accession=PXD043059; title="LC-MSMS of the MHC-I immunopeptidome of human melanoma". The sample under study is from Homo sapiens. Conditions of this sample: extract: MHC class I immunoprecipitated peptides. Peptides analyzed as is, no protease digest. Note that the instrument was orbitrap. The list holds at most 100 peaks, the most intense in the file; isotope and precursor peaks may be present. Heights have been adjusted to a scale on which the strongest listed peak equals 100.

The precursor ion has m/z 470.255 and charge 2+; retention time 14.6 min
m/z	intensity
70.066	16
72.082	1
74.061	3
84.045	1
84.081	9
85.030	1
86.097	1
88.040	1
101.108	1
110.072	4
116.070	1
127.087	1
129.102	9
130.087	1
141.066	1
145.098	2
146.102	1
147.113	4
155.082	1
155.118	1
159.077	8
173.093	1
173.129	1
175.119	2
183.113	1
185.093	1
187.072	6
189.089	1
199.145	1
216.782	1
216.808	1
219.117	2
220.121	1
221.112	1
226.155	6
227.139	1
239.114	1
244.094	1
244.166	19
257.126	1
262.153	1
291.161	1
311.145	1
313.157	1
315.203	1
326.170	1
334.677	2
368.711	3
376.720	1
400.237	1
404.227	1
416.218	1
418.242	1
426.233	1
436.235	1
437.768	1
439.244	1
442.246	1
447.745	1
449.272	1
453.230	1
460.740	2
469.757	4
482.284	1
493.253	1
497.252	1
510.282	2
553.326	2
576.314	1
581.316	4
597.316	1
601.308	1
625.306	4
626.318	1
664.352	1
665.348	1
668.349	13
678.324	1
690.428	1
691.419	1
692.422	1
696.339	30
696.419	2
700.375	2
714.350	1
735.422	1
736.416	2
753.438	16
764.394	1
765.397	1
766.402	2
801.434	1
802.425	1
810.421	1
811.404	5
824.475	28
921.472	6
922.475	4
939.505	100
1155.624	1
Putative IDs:
1) DAGPRQAPK (99%)
PTMs: none
Share of listed intensity explained: 78%
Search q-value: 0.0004
Observed mass: 938.495 Da
Peaks accounted for:
70.066: immonium P
84.045: immonium Q-NH3
84.081: immonium K-NH3
88.040: a(1)
101.108: immonium K
127.087: int. GP-CO
129.102: y(1)-H2O
130.087: y(1)-NH3
147.113: y(1)
155.082: int. GP
159.077: a(2)
187.072: b(2)
226.155: y(2)-H2O
227.139: y(2)-NH3
244.094: b(3)
244.166: y(2)
313.157: b(6)++
315.203: y(3)
368.711: y(7)-NH3++
404.227: y(8)-NH3++
426.233: y(4)-NH3
439.244: int. GPRQ
497.252: b(5)
625.306: b(6)
668.349: a(7)
696.339: b(7)
696.419: y(6)
736.416: y(7)-NH3
753.438: y(7)
824.475: y(8)
939.505: precursor